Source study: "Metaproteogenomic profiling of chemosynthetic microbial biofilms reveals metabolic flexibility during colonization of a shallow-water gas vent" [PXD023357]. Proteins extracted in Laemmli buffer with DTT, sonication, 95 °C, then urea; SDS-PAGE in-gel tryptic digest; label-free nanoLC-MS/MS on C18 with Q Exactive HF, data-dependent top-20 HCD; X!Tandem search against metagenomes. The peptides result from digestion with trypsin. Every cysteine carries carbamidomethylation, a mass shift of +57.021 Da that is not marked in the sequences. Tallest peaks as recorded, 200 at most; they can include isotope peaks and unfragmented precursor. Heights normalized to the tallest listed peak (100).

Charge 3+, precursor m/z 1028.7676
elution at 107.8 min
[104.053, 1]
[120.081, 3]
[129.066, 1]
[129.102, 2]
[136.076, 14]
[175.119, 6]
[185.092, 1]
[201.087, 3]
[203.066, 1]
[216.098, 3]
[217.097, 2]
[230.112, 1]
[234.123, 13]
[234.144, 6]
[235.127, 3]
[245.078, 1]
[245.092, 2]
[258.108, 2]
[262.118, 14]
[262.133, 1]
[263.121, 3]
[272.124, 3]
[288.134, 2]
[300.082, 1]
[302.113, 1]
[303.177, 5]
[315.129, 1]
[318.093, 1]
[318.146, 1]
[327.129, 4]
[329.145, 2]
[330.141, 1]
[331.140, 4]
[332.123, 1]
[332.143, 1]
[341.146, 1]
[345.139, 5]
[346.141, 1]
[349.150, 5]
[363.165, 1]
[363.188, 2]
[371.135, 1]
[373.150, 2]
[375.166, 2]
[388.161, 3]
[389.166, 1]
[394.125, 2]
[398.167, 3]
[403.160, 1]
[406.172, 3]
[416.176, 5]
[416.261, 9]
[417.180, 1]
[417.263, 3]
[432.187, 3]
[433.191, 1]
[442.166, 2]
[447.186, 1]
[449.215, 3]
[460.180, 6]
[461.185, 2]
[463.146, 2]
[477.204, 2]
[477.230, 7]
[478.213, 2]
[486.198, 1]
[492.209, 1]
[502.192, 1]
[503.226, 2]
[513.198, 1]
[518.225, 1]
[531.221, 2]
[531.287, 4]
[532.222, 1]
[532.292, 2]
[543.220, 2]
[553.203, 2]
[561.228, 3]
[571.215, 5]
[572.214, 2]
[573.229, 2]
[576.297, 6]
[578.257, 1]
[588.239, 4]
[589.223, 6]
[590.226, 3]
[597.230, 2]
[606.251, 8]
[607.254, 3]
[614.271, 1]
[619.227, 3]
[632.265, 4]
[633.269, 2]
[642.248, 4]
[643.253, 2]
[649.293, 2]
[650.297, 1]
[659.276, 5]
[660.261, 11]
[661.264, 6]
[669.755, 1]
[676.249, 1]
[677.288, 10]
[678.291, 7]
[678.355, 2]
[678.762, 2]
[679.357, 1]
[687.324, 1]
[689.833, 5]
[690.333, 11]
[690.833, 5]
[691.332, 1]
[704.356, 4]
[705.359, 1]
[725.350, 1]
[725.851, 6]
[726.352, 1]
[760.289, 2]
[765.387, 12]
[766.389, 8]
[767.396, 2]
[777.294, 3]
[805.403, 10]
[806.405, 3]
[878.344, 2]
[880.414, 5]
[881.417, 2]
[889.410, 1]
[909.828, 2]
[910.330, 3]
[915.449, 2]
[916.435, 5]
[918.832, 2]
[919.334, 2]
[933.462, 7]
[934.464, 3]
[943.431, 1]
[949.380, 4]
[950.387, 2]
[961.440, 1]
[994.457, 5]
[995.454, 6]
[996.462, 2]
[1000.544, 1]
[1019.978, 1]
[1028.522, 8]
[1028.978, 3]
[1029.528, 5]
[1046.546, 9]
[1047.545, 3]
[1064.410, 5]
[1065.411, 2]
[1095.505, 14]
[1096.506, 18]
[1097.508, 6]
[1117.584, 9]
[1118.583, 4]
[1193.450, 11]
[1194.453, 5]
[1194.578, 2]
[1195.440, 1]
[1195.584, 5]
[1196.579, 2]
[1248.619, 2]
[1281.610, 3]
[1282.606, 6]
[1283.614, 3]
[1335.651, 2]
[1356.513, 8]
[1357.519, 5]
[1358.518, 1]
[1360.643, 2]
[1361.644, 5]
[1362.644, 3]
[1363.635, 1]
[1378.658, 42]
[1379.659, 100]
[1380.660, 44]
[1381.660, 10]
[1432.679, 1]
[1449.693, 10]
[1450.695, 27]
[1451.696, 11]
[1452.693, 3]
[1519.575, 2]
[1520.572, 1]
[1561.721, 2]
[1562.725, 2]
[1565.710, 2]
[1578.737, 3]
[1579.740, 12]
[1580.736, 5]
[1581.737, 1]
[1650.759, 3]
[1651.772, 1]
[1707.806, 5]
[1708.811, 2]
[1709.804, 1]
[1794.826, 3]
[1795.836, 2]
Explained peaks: no assignments
Candidates, best first: no peptide assigned
Measured neutral mass: 3083.281 Da